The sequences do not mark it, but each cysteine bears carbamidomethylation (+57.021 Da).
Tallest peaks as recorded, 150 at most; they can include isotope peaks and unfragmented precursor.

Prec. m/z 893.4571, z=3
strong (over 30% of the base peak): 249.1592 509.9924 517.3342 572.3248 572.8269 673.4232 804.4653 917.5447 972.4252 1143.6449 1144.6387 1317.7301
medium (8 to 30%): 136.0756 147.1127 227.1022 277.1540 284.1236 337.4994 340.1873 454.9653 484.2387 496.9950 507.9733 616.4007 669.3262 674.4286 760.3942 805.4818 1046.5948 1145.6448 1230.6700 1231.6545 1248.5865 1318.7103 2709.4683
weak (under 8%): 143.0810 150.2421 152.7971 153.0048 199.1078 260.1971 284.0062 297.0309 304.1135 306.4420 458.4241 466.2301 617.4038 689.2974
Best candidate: LYPGESIGQTSDISSPELMGVGSLLK, 99%
Monoisotopic mass: 2677.3520 Da; Intensity explained: 71%; Source protein: E3 ubiquitin-protein ligase HERC2 (HERC2, O95714); Protein positions: 1065-1090; Protein's organism: Homo sapiens; Measured neutral mass: 2677.349 Da
Assigned peaks: imm. Y 136.0756 | y1 147.1127 | int. PE-CO 199.1078 | int. PE 227.1022 | a2 249.1592 | y2 260.1971 | b2 277.1540 | int. PGE 284.1236 | int. TSD 304.1135 | int. PEL 340.1873 | int. PGESI 484.2387 | y5 517.3342 | y11++ 572.3248 | y11++ isotope 572.8269 | y6 616.4007 | y6 isotope 617.4038 | y7 673.4232 | y7 isotope 674.4286 | b7 760.3942 | y8 804.4653 | y9 917.5447 | y10 1046.5948 | y11 1143.6449 | y11 isotope 1144.6387 | y11 2nd isotope 1145.6448 | y12 1230.6700 | b12 1248.5865

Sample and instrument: The sample comes from Homo sapiens. Protease for the digest: trypsin. Spectra were acquired by HCD fragmentation.